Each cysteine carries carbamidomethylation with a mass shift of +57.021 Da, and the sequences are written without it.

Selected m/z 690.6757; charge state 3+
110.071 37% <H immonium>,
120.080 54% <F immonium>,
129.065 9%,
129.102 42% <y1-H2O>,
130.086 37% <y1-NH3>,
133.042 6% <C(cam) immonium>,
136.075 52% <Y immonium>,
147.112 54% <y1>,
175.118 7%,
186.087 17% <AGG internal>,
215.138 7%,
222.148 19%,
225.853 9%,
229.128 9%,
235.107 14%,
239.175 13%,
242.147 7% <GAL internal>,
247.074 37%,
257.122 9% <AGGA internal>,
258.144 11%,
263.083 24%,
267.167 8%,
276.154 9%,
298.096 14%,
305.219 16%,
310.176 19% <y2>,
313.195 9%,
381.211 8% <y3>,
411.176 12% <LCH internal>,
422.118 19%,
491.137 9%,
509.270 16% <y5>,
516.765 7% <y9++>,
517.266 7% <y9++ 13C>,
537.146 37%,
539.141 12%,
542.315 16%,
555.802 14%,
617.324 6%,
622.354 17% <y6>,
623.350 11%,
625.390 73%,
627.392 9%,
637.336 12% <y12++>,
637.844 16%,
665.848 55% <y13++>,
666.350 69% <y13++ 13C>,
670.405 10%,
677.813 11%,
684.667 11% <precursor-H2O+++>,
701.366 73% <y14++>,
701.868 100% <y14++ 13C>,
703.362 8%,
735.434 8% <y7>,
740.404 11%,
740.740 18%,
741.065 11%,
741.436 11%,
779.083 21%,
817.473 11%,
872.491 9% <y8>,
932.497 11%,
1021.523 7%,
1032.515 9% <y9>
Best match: FMDFKAGGALCHILGAAYK
Probability: 99%
Modified residues: only the fixed ones
Chemical formula: C95H144N24O24S2
Theoretical neutral mass: 2069.0227 Da
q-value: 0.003
Cleavage: one end was not made by the enzyme
Residues the ladder does not order: F1-K5, G8-L10, G15-A16

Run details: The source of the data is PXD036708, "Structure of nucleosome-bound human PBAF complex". Source organism: Homo sapiens. Sample details: strain: Expi293F; material: purified recombinant PBAF complex bound to acetylated nucleosome; treatment: DSS cross-linking with ADP-BeF3. The protein sample was treated with trypsin for digestion. Fragmentation: HCD; instrument: Q Exactive.